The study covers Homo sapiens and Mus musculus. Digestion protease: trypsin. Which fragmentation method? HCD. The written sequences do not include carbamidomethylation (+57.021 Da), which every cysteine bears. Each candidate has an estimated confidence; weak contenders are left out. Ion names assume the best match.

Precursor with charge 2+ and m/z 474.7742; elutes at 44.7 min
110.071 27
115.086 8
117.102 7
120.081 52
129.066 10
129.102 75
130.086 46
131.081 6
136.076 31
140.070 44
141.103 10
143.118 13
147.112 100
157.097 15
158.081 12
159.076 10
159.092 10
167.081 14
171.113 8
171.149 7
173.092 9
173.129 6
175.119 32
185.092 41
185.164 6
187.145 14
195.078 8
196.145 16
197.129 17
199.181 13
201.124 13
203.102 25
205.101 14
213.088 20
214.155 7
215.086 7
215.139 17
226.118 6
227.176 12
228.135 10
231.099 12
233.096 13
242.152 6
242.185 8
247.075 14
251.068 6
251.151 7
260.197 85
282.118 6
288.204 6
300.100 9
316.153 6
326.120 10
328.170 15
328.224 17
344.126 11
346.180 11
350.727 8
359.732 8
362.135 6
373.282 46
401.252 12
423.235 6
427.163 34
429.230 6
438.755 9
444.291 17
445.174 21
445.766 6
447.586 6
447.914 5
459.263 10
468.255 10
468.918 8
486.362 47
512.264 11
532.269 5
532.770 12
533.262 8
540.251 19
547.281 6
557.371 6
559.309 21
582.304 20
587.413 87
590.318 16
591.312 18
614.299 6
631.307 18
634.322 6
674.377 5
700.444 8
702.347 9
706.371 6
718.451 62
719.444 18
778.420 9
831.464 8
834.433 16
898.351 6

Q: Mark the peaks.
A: 147.11 (y(1)), 260.20 (y(2)), 373.28 (y(3)), 486.36 (y(4)), 587.41 (y(5)), 718.45 (y(6)), 359.73 (y(6) 2+), 231.10 (b(2)), 362.14 (b(3)), 129.10 (y(1)-H2O), 130.09 (y(1)-NH3), 242.19 (y(2)-H2O), 700.44 (y(6)-H2O), 350.73 (y(6)-H2O 2+), 401.25 (y(7)-H2O 2+), 213.09 (b(2)-H2O), 344.13 (b(3)-H2O), 445.17 (b(4)-H2O), 203.10 (a(2)), 328.17 (internal MTL-H2O), 328.22 (internal TLI), 346.18 (internal MTL), 459.26 (internal MTLI)

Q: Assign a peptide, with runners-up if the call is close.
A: ETMTLILK (0.99)